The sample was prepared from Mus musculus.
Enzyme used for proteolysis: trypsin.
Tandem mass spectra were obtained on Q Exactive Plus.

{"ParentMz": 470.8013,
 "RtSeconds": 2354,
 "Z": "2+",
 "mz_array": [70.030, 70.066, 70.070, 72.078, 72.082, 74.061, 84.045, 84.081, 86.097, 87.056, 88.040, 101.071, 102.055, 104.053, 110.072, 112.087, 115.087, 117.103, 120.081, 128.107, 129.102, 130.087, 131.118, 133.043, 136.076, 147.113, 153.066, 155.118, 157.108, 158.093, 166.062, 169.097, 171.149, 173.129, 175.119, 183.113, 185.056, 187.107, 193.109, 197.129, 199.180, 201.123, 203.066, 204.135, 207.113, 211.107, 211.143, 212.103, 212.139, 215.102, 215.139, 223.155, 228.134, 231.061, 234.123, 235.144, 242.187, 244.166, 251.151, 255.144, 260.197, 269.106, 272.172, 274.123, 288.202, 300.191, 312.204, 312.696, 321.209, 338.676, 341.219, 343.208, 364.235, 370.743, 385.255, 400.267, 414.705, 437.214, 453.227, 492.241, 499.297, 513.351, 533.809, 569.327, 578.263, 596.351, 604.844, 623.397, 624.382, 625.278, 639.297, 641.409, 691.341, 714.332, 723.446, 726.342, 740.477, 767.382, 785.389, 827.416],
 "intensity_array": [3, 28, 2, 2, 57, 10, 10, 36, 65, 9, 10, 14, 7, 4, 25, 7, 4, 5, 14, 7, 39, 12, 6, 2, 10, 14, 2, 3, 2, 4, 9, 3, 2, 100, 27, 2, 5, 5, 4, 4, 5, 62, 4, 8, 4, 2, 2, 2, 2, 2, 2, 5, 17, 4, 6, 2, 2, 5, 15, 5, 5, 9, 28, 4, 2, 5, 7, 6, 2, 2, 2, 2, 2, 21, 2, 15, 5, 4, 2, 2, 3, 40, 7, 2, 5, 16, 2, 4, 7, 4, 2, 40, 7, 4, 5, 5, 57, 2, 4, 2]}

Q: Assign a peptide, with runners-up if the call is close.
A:
1. TVVQLKPR	firm, 99%

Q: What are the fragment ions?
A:
70.07  P immonium
72.08  V immonium
74.06  a1
84.05  Q-NH3 immonium
84.08  K-NH3 immonium
86.10  L/I immonium
101.07  Q immonium
112.09  R-NH3 immonium
157.11  y1-H2O
158.09  y1-NH3
173.13  a2
175.12  y1
183.11  b2-H2O
201.12  b2
228.13  int VQ
242.19  int LK
255.14  y2-NH3
272.17  y2
300.19  b3
312.70  y5-NH3^2
321.21  y5^2
341.22  int VQL
370.74  y6^2
400.27  y3
513.35  y4
624.38  y5-NH3
641.41  y5
723.45  y6-NH3
740.48  y6

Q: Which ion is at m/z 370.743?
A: You are looking at y6^2 at m/z 370.743, which corresponds to the last 6 residues (VQLKPR), charge 2+.